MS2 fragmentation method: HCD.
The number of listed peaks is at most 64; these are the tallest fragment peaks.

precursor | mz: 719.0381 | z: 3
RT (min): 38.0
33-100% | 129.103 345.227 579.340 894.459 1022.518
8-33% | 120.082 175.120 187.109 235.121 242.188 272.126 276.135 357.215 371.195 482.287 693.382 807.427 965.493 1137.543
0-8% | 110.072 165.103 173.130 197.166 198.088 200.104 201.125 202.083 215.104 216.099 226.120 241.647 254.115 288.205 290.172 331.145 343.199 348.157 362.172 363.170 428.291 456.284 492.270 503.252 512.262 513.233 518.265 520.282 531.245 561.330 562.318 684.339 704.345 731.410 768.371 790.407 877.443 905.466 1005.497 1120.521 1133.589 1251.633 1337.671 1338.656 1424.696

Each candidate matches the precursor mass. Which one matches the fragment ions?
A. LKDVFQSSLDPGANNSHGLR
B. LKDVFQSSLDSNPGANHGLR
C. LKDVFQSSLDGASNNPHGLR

Candidate C. Count of matched b and y ions: 15 for A, 15 for B and 20 for C.

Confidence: confident
Fragment ions: 110.07 [imm(H)], 120.08 [imm(F)], 173.13 [int(SL-CO)], 175.12 [y1], 187.11 [int(DV-CO)], 198.09 [int(QS-H2O)], 201.13 [int(SL)], 202.08 [int(SN)], 215.10 [int(DV)], 216.10 [int(QS)], 235.12 [int(PH)], 241.65 [y4++], 242.19 [b2], 276.14 [int(FQ)], 288.21 [y2], 290.17 [y5++], 343.20 [int(KDV)], 345.23 [y3], 357.22 [b3], 362.17 [int(DVF)], 363.17 [int(FQS)], 428.29 [a4], 456.28 [b4], 482.29 [y4], 503.25 [y10-NH3++], 562.32 [y5-NH3], 579.34 [y5], 693.38 [y6], 704.35 [y14-NH3++], 731.41 [b6], 768.37 [y15-NH3++], 790.41 [y7-NH3], 807.43 [y7], 894.46 [y8], 965.49 [y9], 1005.50 [y10-NH3], 1022.52 [y10], 1120.52 [y11-NH3], 1133.59 [b10], 1137.54 [y11], 1337.67 [y13], 1424.70 [y14]